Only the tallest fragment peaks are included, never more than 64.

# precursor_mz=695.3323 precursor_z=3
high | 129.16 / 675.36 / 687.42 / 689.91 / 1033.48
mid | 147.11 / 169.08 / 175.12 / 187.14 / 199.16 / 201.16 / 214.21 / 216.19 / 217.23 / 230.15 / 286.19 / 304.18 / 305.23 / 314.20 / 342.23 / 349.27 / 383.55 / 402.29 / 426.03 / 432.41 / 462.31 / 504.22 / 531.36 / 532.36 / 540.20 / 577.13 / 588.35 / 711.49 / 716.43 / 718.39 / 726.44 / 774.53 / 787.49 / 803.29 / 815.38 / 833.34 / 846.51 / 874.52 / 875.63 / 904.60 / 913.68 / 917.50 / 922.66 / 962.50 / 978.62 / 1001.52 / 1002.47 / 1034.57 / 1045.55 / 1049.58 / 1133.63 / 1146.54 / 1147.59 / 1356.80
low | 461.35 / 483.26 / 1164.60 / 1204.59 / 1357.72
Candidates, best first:
1. KTSDVETM(+15.99)SSQSALALDER [99%]
Mods: oxidation on M8
Calculated mass: 2082.9739 Da
Protein match: Microtubule-associated protein 1B (Map1b, P14873)
Protein's organism: Mus musculus
What each peak is: 833.34 -> b16++ | 175.12 -> y1 | 304.18 -> y2 | 230.15 -> b2 | 531.36 -> b5 | 874.52 -> y8 | 716.43 -> y6 | 787.49 -> y7 | 286.19 -> y2-H2O | 978.62 -> y18++

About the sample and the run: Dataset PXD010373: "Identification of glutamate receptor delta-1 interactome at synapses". Species sampled: Mus musculus. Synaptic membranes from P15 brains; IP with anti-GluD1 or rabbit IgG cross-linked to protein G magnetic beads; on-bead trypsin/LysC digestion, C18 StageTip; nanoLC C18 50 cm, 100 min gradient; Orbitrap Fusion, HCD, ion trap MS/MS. The proteins had been digested by trypsin. How were the spectra acquired? On Orbitrap Fusion Lumos, using HCD. Fragments were measured at unit resolution, so match them within 0.5 m/z.